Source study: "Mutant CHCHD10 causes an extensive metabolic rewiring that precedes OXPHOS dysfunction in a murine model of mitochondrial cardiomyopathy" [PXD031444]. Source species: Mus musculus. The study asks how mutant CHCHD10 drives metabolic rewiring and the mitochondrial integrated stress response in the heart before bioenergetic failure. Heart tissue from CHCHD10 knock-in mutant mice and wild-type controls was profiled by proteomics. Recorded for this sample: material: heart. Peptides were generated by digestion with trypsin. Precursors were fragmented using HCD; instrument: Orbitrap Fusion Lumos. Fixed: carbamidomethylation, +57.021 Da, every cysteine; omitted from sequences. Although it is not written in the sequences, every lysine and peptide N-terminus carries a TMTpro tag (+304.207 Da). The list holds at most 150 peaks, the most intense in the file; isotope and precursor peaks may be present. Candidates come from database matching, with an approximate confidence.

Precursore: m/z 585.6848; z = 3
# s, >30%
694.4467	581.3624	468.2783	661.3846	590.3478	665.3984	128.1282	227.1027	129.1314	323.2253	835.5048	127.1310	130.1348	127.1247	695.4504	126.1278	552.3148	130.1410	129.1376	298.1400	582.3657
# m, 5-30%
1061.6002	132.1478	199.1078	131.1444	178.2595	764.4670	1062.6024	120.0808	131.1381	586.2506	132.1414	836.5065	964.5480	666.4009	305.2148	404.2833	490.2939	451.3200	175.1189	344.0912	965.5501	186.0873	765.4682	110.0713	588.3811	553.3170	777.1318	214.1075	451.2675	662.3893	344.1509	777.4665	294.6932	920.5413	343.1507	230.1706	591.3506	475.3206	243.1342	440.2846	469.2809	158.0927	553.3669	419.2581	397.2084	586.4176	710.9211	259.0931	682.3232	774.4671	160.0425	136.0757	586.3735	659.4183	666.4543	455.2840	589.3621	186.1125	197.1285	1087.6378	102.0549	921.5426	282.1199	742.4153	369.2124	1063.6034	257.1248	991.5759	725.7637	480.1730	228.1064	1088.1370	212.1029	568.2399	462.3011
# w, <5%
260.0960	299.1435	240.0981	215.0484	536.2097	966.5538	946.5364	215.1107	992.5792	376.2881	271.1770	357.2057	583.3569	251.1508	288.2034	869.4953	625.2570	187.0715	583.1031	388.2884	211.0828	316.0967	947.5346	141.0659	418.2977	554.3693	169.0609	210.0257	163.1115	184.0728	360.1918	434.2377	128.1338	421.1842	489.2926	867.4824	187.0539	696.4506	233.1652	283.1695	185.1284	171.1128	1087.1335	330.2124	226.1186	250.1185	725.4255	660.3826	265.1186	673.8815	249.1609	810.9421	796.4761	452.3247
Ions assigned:
* 175.12 = y1 +R
* 288.20 = y2 +I
* 451.27 = y3 +Y
* 552.31 = y4 +T
* 665.40 = y5 +I
* 764.47 = y6 +V
* 835.50 = y7 +A
* 964.55 = y8 +E
* 1061.60 = y9 +P
* 468.28 = b1 +Y
* 581.36 = b2 +L
* 694.45 = b3 +L
* 920.54 = b5 +PE
* 991.58 = b6 +A
* 158.09 = y1-NH3
* 271.18 = y2-NH3
* 434.24 = y3-NH3
* 946.54 = y8-H2O
* 440.28 = a1
* 553.37 = a2
* 666.45 = a3
* 171.11 = int(AV)
* 199.11 = int(PE-CO)
* 227.10 = int(PE)
* 265.12 = int(TY)
* 298.14 = int(PEA)
* 397.21 = int(PEAV)
* 102.05 = imm. E
* 136.08 = imm. Y
* 305.21 = whole tag
* 126.13 = reporter
* 127.12 = reporter
* 127.13 = reporter
* 128.13 = reporter
* 128.13 = reporter
* 129.13 = reporter
* 129.14 = reporter
* 130.13 = reporter
* 130.14 = reporter
* 131.14 = reporter
* 131.14 = reporter
* 132.14 = reporter
* 132.15 = reporter
* 228.11 = int(PE) 13C
* 299.14 = int(PEA) 13C
* 469.28 = b1 13C
* 553.32 = y4 13C
* 554.37 = a2 13C
* 582.37 = b2 13C
* 666.40 = y5 13C
* 695.45 = b3 13C
* 696.45 = b3 13C2
* 765.47 = y6 13C
* 836.51 = y7 13C
* 921.54 = b5 13C
* 947.53 = y8-H2O 13C
* 965.55 = y8 13C
* 966.55 = y8 13C2
* 992.58 = b6 13C
* 1062.60 = y9 13C
* 1063.60 = y9 13C2
ID: YLLPEAVITYIR
Probability correct: 99%
Chemical formula: C78[13C]7H136N16[15N]2O21 | Calculated mass: 1754.0303 Da | Matched intensity: 64% | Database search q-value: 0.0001 | Protein: Nicotinamide/nicotinic acid mononucleotide adenylyltransferase 3 (Nmnat3, Q99JR6) | Taxon: Mus musculus